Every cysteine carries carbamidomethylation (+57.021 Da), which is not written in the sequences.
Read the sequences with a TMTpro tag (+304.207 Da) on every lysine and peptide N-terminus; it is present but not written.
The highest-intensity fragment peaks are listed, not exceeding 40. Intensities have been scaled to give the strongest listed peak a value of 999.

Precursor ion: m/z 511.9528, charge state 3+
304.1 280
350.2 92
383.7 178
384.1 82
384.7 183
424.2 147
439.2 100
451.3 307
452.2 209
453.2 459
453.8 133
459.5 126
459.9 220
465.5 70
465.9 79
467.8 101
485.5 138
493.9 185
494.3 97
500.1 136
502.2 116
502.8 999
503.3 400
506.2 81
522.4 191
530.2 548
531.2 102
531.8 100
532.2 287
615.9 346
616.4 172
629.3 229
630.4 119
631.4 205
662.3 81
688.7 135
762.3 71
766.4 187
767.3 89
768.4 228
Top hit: VAGVHHVPEER
Confidence: near certain, 99%
Other possibilities: none in contention
Molecular formula: C61[13C]7H109N19[15N]2O19
Calculated mass: 1532.8384 Da
Mass error: -1.2 ppm
Intensity explained: 53%
Bond coverage: 5 of 10
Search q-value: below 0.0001
Protein: Oxidoreductase, Gfo/Idh/MocA family (KY5_1070c, A0A291Q3J5)
Protein positions: 41-51
Organism: Streptomyces formicae
Order not fixed by the main ion series: V1-V4, P8-E9, E10-R11
Fragment ions: 304.1 y2, 383.7 y6 2+, 384.7 b5 2+, 453.2 b6 2+, 502.8 b7 2+, 506.2 p-H2O 3+, 530.2 y4, 531.2 y4 isotope, 615.9 b9 2+, 629.3 y5, 630.4 y5 isotope, 631.4 b4, 766.4 y6, 767.3 y6 isotope, 768.4 b5

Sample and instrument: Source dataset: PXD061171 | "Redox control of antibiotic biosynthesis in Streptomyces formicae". The sample was sourced from Streptomyces formicae. Experimental condition: material: whole-cell biomass; medium: SFM agar; time: 5 days growth. Proteins were proteolysed with trypsin. MS2 spectra: CID, acquired on Orbitrap Eclipse. MS2 resolution: low (0.5 m/z tolerance).